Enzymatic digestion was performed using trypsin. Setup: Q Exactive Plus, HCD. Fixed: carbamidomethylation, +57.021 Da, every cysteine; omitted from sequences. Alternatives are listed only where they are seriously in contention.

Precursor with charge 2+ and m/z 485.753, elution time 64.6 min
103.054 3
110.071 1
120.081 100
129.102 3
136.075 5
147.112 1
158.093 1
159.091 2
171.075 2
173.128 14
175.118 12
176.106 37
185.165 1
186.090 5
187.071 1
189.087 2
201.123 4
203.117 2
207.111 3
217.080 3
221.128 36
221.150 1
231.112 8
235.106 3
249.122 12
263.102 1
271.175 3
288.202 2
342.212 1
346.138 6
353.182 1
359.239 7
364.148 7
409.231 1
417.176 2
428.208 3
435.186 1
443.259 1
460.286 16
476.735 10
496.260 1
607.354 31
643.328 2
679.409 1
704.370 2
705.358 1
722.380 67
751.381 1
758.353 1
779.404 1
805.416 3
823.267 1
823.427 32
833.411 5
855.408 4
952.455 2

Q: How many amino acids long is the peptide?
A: Number of residues: 8.

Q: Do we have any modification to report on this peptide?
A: No, none.

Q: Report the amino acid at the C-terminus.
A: Arginine (R)

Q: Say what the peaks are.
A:
120.081 imm F
158.093 y1-17
175.118 y1
189.087 int. TD-28
217.080 int. TD
221.128 a2
231.112 b2-18
235.106 int. DF-28
249.122 b2
263.102 int. DF
271.175 y2-17
288.202 y2
342.212 y3-17
346.138 b3-18
353.182 y6-17^2
359.239 y3
364.148 b3
435.186 int. DFTA
443.259 y4-17
460.286 y4
607.354 y5
704.370 y6-18
705.358 y6-17
722.380 y6
805.416 y7-18
823.427 y7

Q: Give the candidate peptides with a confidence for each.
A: FTDFTAIR
How sure: 0.99

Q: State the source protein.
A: Dynamin-type G domain-containing protein (AXG93_2415s1630, A0A176VW38), residues 131 to 138.

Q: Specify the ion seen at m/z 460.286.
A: Identity of m/z 460.286: y4 - the last 4 residues (TAIR), charge 1+.